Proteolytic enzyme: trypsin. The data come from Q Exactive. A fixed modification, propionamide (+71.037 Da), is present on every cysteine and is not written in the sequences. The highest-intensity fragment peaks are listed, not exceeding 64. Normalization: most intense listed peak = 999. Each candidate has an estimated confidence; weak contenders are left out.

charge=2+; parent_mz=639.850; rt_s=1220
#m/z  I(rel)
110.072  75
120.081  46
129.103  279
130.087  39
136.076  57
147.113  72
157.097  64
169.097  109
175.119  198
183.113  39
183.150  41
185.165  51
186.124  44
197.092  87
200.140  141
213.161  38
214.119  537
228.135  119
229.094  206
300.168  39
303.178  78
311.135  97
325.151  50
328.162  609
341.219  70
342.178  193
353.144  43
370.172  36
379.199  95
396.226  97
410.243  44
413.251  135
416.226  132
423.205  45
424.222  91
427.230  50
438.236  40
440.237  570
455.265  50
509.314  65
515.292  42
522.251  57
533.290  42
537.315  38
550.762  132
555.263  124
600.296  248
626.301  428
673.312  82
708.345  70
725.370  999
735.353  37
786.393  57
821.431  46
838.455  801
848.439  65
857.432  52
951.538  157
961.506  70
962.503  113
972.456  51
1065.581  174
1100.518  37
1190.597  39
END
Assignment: VNNLIVADHQR, probability 0.99
Elemental formula: C54H91N19O17
Theoretical neutral mass: 1277.6840 Da
Share of listed intensity explained: 69%
Backbone bonds with an ion: 9 of 10
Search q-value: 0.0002
Order taken from the database: V1-N2
Assigned peaks: 110.072 is H immonium, 175.119 is y1, 185.165 is internal IV-CO, 186.124 is a2, 197.092 is b2-NH3, 200.140 is internal NL-CO, 213.161 is internal IV, 214.119 is b2, 228.135 is internal NL, 229.094 is internal NN, 300.168 is a3, 303.178 is y2, 311.135 is b3-NH3, 328.162 is b3, 341.219 is internal NLI, 342.178 is internal NNL, 424.222 is b4-NH3, 440.237 is y3, 455.265 is internal NNLI, 533.290 is y9 2+, 555.263 is y4, 626.301 is y5, 708.345 is y6-NH3, 725.370 is y6, 821.431 is y7-NH3, 838.455 is y7, 951.538 is y8, 1065.581 is y9